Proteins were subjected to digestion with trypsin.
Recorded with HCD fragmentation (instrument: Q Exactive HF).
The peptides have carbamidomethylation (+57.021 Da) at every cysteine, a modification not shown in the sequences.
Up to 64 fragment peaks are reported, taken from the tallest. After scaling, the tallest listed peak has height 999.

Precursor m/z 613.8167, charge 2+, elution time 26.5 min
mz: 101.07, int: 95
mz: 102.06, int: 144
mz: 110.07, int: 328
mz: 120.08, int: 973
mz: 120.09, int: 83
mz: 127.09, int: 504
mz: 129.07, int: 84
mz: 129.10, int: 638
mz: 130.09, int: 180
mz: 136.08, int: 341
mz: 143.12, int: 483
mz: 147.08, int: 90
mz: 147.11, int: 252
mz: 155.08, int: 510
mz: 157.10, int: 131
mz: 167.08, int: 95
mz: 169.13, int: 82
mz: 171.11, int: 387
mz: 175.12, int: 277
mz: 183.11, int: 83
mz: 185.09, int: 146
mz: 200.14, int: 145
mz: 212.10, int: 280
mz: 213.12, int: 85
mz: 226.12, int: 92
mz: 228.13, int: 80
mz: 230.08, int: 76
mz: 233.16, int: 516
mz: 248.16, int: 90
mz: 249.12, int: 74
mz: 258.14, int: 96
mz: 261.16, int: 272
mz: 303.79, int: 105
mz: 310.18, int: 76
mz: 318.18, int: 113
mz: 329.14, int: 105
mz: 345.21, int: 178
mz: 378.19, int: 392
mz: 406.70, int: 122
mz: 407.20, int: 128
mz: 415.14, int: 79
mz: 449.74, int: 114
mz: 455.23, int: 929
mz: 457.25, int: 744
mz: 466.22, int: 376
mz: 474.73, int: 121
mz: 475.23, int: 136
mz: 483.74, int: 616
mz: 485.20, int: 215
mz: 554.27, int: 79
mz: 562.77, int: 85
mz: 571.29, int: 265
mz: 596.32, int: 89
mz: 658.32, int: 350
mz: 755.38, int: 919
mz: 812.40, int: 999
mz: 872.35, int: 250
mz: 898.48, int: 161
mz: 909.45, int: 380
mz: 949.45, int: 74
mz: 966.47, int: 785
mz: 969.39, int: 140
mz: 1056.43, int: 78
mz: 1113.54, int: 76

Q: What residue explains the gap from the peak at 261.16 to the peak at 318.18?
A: The separation is 57.02, consistent with glycine (G) at residue mass 57.02.

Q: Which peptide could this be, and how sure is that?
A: LFGPGPSNPNAR [99%]

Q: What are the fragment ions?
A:
812.40	y(8)
120.08	immonium F
455.23	y(9)^2+
755.38	y(7)
966.47	y(10)
457.25	y(4)
483.74	y(10)^2+
233.16	a(2)
155.08	GP internal
127.09	GP-CO internal
378.19	y(7)^2+
909.45	y(9)
658.32	y(6)
212.10	NP internal
175.12	y(1)
261.16	b(2)
571.29	y(5)
185.09	PS internal
475.23	y(10)-H2O^2+ M+1
157.10	PS-CO internal
406.70	y(8)^2+
474.73	y(10)-H2O^2+
318.18	b(3)
167.08	PS-H2O internal
1113.54	y(11)
949.45	y(10)-NH3

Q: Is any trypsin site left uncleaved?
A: None.

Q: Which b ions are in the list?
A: b2 and b3.

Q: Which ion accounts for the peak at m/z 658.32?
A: m/z 658.32 is labelled y(6), which refers to the last 6 residues (SNPNAR), charge 1+.

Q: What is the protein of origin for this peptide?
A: Alanine--glyoxylate aminotransferase (LOC116300507, A0A6P8I9I0, Actinia tenebrosa), residues 29 to 40.